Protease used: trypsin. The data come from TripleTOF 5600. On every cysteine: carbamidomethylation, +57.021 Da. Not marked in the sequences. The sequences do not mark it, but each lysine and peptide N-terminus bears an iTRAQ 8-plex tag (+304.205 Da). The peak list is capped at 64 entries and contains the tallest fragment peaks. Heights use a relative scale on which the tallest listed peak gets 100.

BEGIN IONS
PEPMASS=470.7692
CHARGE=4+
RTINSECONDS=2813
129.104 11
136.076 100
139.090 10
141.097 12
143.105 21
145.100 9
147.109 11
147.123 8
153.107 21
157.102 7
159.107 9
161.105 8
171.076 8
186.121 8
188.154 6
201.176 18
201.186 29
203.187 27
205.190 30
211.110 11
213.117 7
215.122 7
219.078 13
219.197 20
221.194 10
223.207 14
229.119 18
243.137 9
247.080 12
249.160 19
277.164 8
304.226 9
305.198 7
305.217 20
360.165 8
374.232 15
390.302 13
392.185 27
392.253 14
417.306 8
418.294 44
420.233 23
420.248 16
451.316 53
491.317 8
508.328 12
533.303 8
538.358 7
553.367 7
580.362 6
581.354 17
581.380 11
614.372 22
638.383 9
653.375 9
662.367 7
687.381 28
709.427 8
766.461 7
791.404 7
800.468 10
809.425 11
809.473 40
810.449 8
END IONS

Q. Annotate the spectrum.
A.
451.316 → y1 +K
614.372 → y2 +Y
418.294 → b1 +I
581.354 → b2 +Y
809.473 → b4 +LD
810.449 → y4-NH3
390.302 → a1
553.367 → a2
136.076 → immonium Y

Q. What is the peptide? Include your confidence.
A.
  IYLDMLNVYK - secure